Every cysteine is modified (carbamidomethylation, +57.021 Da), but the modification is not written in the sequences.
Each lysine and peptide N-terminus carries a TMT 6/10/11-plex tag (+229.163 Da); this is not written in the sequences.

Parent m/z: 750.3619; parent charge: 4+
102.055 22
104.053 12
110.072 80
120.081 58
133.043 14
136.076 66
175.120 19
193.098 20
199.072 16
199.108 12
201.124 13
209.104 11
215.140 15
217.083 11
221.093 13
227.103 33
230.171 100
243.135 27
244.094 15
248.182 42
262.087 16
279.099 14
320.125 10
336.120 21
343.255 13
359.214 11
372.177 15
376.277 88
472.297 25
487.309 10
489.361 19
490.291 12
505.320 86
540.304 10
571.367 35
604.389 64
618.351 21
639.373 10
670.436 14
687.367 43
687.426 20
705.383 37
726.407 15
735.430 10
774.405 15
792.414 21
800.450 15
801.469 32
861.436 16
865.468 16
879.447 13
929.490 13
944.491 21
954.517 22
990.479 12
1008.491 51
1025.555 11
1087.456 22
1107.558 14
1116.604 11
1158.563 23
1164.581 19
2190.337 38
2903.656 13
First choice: IM(+15.99)QSSSEVGYDAMAGDFVNM(+15.99)VEK (likely); else IM(+15.99)QSSSEVGYDAM(+15.99)AGDFVNMVEK (long shot)
Protein: 60 kDa heat shock protein, mitochondrial (HSPD1, P10809)
Protein's organism: Homo sapiens
Neutral mass: 2997.418 Da
Peak assignments (top candidate): 230.171 = cleaved tag, 376.277 = y1, 505.320 = y2, 136.076 = immonium Y, 604.389 = y3, 120.081 = immonium F, 1008.491 = b7, 687.367 = b4-18, 705.383 = b4, 801.469 = y5-64, 102.055 = immonium E, 792.414 = b5, 618.351 = b3, 336.120 = internal GYD, 944.491 = b7-64, 687.426 = y4-64, 193.098 = internal GY-28, 1164.581 = b9, 861.436 = b6-18, 262.087 = internal NM(+15.99), 199.072 = internal SE-18, 865.468 = y5, 774.405 = b5-18, 244.094 = internal AGD, 279.099 = internal YD, 1107.558 = b8, 221.093 = internal GY, 343.255 = b1, 879.447 = b6, 490.291 = b2, 990.479 = b7-18, 104.053 = immonium M, 217.083 = internal SE, 320.125 = internal GDF, 487.309 = y2-18

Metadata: The sample is from Homo sapiens. Experimental condition: strain: iPSC line with NKX2-1 GFP and SFTPC tdTomato reporters; material: iPSC-derived alveolar epithelial type 2 cells; genotype: doxycycline-inducible KRAS G12D in AAVS1; extract: whole proteome; tmt mix: doxycycline vs vehicle. enzyme=trypsin. These spectra were measured on Q Exactive HF-X. These are deconvoluted peaks, so an ion of higher charge, the precursor included, can appear at its 1+ m/z.